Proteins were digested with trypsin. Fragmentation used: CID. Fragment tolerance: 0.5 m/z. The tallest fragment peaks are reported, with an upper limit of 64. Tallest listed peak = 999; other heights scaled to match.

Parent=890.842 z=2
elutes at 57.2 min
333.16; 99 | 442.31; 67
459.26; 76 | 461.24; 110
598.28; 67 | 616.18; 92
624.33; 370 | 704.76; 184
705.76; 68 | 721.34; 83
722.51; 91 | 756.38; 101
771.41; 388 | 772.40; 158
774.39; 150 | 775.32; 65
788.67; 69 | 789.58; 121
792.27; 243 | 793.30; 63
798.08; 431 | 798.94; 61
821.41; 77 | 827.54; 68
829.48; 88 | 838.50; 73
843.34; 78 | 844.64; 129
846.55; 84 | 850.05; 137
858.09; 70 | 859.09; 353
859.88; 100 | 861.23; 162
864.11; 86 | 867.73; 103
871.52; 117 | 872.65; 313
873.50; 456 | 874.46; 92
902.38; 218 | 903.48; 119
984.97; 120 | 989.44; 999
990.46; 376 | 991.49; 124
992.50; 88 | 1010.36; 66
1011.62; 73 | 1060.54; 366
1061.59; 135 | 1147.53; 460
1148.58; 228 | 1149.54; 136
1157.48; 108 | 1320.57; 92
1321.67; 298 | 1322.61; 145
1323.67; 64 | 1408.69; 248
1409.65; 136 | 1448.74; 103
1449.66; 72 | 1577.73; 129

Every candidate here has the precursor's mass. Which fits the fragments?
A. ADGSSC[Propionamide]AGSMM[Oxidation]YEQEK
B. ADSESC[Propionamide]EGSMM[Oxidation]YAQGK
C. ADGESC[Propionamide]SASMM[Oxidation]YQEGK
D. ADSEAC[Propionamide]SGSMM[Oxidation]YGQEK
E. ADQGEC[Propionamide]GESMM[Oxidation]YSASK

Choice C, ADGESC[Propionamide]SASMM[Oxidation]YQEGK. The matched b and y ions number 3 for A, 6 for B, 19 for C, 10 for D and 4 for E.

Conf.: probable
Peak identities:
y8 989.44
y10 1147.53
y14++ 798.08
y6 771.41
y8 isotope 990.46
y5 624.33
y9 1060.54
y11 1321.67
y12 1408.69
b8 792.27
y10 isotope 1148.58
y7 902.38
y12++ 704.76
y6 isotope 772.40
b8-H2O 774.39
y11 isotope 1322.61
y12 isotope 1409.65
y9 isotope 1061.59
b14 or y14-NH3 1577.73
y7 isotope 903.48
y4 461.24
b11 1157.48
y3 333.16
b6-H2O 616.18
b12 1320.57
y15-H2O++ 846.55
b7 721.34
b5-H2O 442.31
b10 1010.36
b8 isotope 793.30